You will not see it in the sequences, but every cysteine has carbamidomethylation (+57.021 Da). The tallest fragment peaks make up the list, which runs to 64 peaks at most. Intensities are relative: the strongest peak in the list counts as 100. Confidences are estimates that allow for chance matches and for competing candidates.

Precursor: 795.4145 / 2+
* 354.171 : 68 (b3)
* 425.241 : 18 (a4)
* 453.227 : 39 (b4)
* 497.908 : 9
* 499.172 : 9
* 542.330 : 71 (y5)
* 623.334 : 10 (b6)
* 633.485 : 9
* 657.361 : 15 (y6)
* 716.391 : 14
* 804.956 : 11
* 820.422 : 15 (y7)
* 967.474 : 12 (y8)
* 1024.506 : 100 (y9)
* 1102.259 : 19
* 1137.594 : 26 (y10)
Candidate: (-17.03)-QIEVLGFYDPLQGK [high, 99%]
Theoretical neutral mass: 1588.8137 Da
Mass error: +0.5 ppm
Share of listed intensity explained: 84%
Cleavages seen: 7 of 13
Measured neutral mass: 1588.814 Da
Order not shown by the fragments: Q1-E3, P10-K14

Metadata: The sample was prepared from Arabidopsis thaliana. Sample details: material: rosette leaf, StrepTactin affinity eluate. Peptides were produced with trypsin as the protease. Instrument | Q Exactive.